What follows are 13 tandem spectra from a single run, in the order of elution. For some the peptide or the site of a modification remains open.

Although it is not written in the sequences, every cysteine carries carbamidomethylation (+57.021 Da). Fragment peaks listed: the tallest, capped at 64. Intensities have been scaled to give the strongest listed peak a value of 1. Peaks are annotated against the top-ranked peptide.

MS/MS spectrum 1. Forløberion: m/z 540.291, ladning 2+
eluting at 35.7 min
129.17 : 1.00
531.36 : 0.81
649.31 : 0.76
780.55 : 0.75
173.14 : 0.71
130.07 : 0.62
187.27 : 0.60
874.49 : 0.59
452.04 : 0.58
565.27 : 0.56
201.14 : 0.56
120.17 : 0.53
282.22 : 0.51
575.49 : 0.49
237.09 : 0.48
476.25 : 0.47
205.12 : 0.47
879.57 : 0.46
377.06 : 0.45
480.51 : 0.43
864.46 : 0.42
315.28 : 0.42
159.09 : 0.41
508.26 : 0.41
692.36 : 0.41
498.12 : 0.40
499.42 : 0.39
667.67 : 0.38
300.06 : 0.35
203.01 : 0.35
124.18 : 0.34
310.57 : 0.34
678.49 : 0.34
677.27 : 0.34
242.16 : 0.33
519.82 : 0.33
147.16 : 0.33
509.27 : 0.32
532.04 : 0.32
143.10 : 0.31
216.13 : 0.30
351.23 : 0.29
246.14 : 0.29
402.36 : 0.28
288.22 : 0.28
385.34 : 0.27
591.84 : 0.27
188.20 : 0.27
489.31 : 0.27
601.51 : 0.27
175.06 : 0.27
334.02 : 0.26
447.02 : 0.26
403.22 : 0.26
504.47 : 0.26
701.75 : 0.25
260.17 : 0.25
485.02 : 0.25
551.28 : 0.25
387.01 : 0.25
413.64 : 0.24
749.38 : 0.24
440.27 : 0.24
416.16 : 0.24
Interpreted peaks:
y1-H2O+ 129.17
y1+ 147.16
a2+ 173.14
b2+ 201.14
y2+ 246.14
y9++ 440.27
precursor-H2O++ 531.36
b6+ 575.49
y7+ 649.31
y8+ 780.55
y9+ 879.57
Candidate: LSVMGSSTAVK
Est. probability: 90%
Close rivals: none in contention
Elemental formula: C45H82N12O16S; Bonds covered: 6 of 10

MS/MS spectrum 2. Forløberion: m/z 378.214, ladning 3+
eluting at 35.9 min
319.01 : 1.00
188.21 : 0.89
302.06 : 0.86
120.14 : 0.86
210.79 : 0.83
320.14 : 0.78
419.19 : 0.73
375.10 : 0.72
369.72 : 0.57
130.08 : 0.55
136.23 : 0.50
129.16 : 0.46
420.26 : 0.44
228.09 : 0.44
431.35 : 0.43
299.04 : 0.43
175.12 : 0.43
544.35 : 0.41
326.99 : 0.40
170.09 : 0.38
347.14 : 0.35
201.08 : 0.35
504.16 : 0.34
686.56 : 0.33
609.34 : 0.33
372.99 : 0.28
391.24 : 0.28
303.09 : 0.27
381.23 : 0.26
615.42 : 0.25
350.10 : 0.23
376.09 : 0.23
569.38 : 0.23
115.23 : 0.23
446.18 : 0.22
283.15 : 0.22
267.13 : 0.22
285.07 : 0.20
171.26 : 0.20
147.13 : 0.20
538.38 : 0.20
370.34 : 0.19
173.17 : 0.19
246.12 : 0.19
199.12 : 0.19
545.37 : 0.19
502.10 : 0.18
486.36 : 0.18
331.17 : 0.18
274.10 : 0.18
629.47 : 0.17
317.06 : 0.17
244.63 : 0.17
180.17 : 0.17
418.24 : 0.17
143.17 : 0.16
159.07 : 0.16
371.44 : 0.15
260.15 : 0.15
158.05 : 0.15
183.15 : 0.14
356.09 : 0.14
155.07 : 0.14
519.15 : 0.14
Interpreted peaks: nothing assigned
Candidate: none found

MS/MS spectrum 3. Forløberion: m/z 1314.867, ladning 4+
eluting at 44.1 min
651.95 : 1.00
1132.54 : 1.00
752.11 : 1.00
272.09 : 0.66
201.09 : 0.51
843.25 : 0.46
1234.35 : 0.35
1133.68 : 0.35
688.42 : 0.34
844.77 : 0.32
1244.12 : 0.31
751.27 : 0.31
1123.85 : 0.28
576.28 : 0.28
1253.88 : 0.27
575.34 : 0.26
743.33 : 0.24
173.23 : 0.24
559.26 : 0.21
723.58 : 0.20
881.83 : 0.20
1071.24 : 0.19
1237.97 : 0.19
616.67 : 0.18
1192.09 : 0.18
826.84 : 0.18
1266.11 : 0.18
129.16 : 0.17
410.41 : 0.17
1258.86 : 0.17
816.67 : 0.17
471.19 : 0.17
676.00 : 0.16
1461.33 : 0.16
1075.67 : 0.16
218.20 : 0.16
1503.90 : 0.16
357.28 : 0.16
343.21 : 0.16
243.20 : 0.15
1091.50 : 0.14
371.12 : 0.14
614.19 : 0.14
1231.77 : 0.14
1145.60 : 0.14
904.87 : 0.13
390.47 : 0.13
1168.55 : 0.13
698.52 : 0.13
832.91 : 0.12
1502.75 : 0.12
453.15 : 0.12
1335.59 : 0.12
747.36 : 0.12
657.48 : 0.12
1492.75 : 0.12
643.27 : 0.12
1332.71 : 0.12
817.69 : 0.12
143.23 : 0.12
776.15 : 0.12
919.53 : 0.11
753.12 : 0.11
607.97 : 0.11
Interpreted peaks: nothing assigned
Candidate: unassigned

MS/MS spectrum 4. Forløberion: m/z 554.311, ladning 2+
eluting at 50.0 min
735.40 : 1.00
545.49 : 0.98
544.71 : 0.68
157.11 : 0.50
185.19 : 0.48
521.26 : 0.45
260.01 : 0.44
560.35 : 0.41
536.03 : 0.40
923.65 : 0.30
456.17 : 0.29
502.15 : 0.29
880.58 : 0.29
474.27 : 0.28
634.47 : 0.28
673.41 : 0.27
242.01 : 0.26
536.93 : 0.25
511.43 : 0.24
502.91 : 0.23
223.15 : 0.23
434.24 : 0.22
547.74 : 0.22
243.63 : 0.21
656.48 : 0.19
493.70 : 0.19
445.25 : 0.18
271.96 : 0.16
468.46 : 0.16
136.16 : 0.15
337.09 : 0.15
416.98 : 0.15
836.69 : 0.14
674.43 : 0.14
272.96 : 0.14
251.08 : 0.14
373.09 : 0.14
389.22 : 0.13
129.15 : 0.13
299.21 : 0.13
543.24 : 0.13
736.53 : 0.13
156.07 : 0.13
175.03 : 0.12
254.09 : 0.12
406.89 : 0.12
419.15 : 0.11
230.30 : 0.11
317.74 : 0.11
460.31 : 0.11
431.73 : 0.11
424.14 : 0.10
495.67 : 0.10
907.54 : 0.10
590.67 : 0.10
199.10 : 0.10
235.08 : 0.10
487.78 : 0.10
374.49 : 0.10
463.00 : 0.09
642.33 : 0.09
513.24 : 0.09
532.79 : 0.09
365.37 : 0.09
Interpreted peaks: nothing assigned
Candidate: unassigned

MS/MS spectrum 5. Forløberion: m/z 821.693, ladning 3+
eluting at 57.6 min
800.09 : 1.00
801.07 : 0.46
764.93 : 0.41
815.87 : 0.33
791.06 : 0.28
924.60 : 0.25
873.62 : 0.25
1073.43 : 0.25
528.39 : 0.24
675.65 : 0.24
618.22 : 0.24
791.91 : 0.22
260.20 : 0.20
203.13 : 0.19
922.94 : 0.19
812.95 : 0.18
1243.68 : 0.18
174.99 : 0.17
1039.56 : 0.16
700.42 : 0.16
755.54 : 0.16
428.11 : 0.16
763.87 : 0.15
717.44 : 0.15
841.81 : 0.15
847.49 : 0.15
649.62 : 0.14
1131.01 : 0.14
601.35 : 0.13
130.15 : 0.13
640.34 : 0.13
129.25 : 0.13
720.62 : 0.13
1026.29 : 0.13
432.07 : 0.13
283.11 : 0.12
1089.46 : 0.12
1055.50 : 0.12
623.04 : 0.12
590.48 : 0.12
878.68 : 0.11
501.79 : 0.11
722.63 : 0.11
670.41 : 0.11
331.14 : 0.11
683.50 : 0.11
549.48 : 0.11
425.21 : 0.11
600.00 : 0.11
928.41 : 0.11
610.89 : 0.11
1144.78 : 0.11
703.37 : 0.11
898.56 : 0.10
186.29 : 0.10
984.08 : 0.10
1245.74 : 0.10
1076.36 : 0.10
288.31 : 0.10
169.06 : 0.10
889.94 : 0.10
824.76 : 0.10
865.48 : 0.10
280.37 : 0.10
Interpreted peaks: nothing assigned
Candidate: no peptide assigned

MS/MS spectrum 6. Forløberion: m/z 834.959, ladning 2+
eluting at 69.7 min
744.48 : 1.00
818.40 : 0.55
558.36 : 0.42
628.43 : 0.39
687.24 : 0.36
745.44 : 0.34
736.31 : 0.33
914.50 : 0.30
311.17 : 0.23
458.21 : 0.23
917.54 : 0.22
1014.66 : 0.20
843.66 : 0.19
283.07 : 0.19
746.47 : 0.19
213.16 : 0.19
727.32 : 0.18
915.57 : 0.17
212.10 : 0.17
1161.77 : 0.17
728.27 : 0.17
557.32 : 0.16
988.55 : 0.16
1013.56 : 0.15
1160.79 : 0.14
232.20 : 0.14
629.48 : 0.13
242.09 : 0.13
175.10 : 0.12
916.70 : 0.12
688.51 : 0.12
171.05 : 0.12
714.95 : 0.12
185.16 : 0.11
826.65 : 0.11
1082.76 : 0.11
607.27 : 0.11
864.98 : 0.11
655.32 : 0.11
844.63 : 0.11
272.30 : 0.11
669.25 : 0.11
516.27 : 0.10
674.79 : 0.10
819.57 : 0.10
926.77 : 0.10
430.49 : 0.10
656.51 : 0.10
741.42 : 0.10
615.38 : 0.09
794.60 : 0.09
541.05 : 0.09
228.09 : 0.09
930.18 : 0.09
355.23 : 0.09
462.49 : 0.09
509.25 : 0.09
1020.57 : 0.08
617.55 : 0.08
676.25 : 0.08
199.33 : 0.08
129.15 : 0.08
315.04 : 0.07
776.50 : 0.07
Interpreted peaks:
y1+ 175.10
b2+ 199.33
y2+ 232.20
b6+ 509.25
a7+ 628.43
y15++ 687.24
y16++ 736.31
y8+ 744.48
y8+ 13C 745.44
y17-H2O++ 776.50
y9+ 843.66
y9+ 13C 844.63
y10+ 914.50
y10+ 13C 915.57
y11+ 1013.56
y12+ 1160.79
Candidate: VVPGGVFVAVPGTAADGR
Est. probability: 95%
Close rivals: none in contention
Elemental formula: C75H121N21O22; Bonds covered: 9 of 17; Source protein: UDP-N-acetylmuramoyl-L-alanyl-D-glutamate--2,6-diaminopimelate ligase (murE, A0AAX3WGY6); Protein's organism: Methylorubrum extorquens

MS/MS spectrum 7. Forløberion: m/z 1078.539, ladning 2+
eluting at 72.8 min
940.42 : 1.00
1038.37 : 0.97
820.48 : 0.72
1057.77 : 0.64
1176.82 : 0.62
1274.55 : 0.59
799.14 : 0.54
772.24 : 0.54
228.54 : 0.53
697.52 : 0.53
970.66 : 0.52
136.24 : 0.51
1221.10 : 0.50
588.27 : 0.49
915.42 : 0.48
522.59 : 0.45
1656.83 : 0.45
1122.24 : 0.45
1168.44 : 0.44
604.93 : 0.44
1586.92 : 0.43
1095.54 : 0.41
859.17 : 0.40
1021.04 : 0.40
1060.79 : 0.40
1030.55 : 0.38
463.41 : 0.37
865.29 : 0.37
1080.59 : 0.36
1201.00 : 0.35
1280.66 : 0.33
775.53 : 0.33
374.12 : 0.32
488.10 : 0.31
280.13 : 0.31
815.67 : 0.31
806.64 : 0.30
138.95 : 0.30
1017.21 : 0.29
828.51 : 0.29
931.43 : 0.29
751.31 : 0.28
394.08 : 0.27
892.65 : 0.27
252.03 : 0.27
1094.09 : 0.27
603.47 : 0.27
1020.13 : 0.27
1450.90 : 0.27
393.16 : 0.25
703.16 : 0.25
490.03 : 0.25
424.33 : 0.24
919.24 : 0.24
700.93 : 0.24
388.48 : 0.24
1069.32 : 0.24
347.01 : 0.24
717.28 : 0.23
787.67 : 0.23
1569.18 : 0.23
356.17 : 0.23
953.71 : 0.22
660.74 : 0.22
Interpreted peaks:
y4-H2O+ 356.17
y4+ 374.12
y6+ 588.27
y8+ 772.24
y9+ 859.17
b8-NH3+ 865.29
precursor-H2O++ 1069.32
y13+ 1274.55
y16+ 1586.92
Candidate: YAYTANVVSNDVSAIDVAAGR
Est. probability: 65%
Close rivals: none in contention

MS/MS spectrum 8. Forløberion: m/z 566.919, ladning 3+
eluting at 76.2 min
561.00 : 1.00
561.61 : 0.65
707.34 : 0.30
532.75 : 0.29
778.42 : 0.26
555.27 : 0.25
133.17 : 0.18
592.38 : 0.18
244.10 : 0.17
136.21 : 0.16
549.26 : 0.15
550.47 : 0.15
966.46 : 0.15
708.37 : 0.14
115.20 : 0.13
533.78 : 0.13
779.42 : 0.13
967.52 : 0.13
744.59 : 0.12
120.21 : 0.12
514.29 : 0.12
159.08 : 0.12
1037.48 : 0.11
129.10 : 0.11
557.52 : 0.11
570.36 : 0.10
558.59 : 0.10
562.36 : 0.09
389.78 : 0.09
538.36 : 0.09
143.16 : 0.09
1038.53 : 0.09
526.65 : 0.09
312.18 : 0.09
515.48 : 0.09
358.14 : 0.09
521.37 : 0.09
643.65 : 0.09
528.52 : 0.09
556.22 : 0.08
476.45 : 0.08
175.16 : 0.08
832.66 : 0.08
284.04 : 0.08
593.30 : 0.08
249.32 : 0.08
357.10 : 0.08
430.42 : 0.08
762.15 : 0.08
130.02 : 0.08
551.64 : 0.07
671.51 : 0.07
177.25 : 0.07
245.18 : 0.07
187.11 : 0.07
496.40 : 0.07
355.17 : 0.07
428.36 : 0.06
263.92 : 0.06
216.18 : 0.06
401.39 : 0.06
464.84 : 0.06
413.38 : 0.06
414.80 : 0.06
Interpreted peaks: nothing assigned
Candidate: no peptide assigned

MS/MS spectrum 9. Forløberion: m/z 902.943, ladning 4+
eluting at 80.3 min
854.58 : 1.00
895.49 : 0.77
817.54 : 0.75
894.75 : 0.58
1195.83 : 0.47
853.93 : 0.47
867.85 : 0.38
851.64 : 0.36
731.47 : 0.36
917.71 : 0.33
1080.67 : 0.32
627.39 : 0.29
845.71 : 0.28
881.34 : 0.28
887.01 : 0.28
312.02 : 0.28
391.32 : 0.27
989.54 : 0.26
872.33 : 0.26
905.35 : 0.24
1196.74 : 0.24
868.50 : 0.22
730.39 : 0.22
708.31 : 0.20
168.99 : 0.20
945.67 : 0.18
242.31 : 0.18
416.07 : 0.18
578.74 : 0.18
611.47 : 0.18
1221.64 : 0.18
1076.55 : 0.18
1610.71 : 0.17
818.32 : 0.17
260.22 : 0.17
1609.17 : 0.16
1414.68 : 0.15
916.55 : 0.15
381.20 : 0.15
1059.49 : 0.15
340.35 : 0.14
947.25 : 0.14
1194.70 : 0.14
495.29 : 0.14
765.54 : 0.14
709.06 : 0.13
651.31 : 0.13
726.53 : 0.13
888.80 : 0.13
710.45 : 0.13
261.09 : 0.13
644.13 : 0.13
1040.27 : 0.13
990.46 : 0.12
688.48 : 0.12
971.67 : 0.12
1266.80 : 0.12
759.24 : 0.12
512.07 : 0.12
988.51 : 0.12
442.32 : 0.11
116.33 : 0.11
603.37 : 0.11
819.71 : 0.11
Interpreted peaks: nothing assigned
Candidate: no confident match

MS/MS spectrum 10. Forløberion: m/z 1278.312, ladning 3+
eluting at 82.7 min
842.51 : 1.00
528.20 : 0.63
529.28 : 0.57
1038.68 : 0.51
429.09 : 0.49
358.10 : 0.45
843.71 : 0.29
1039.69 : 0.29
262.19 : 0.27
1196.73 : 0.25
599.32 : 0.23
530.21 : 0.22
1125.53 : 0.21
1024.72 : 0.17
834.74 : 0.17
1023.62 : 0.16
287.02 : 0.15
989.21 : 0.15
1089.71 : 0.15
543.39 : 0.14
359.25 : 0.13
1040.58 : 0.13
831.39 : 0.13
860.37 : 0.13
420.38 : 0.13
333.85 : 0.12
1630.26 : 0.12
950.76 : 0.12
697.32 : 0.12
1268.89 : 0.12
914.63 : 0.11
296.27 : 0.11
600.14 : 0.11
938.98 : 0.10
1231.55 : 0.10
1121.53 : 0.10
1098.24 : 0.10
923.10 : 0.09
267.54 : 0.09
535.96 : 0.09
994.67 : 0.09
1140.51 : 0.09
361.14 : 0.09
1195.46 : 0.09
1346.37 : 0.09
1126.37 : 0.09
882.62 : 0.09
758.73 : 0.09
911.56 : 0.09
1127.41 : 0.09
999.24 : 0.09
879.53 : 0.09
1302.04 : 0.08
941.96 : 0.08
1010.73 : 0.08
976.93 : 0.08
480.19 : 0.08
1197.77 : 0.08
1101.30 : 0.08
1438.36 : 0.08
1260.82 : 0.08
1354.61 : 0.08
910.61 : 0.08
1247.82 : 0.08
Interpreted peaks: nothing assigned
Candidate: unassigned

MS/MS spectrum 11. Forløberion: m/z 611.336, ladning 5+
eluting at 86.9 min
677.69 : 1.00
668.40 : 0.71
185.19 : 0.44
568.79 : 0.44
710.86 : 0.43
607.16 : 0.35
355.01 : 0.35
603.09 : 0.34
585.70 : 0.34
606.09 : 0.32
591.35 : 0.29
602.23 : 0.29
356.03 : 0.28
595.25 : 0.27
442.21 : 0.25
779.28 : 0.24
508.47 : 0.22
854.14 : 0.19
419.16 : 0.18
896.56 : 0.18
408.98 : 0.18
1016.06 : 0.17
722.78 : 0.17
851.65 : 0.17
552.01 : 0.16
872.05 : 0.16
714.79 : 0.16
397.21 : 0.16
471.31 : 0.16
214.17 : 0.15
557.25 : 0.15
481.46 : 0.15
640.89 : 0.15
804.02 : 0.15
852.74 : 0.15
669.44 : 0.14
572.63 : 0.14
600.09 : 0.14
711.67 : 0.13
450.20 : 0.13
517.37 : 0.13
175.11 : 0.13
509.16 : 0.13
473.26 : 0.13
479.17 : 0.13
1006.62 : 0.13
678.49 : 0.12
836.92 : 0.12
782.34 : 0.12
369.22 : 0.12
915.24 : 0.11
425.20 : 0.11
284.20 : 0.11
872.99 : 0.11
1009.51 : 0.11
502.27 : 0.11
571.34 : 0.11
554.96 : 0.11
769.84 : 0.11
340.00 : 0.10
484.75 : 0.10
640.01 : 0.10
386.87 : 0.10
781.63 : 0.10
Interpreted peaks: nothing assigned
Candidate: unassigned

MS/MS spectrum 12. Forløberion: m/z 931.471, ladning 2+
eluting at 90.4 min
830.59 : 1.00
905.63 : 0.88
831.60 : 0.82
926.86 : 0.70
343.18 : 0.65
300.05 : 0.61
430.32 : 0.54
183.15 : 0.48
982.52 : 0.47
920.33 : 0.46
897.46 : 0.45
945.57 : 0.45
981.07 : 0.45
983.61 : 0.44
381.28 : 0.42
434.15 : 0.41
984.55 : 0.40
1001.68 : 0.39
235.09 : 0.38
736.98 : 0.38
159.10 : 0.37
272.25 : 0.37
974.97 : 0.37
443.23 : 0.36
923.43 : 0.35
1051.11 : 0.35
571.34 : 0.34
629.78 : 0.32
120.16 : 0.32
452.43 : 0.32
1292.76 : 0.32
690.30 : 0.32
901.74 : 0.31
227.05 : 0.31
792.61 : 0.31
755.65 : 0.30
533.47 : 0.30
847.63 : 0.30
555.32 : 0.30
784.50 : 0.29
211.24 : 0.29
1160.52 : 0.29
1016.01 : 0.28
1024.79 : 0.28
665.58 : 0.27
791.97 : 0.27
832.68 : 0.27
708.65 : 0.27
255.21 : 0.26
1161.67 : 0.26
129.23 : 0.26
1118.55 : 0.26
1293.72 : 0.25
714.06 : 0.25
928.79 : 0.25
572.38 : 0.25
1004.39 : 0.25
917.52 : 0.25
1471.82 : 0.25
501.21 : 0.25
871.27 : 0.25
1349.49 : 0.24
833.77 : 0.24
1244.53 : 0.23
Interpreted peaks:
a2+ 272.25
b2+ 300.05
y4+ 434.15
y10++ 501.21
y5+ 533.47
b5+ 571.34
y8+ 830.59
a9+ 1004.39
y11+ 1160.52
y11+ 13C 1161.67
Candidate: WLEAAMCGIPSIVSATR
Est. probability: 70%
Close rivals: none in contention

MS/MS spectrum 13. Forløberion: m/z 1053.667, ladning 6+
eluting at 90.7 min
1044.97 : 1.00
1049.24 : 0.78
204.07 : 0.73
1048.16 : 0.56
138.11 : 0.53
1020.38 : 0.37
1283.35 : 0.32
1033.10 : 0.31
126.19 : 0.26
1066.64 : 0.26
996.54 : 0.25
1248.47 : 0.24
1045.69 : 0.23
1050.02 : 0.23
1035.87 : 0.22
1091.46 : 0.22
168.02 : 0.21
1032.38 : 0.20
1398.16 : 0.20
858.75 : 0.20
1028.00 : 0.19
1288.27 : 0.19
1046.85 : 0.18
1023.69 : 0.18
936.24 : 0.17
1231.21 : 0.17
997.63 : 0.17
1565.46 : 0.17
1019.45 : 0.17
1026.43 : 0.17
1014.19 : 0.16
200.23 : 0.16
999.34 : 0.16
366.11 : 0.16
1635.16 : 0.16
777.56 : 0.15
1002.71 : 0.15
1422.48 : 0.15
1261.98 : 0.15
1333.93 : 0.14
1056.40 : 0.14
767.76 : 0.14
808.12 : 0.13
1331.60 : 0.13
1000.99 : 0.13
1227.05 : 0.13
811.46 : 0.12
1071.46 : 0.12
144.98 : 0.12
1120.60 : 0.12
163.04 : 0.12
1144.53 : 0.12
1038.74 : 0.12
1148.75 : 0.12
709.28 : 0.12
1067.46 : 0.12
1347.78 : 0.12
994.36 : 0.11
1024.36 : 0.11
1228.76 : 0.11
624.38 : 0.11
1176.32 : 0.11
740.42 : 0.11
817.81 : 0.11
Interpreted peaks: nothing assigned
Candidate: unassigned

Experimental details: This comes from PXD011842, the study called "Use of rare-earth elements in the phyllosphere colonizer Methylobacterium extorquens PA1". The sample analysed here came from Methylorubrum extorquens PA1. The sample: strain: PA1; material: bacterial cells; setting: in planta (Arabidopsis thaliana phyllosphere). The proteins underwent trypsin digestion. Data were collected with HCD fragmentation on Orbitrap Fusion. Fragment masses are of low resolution, good to about 0.5 m/z.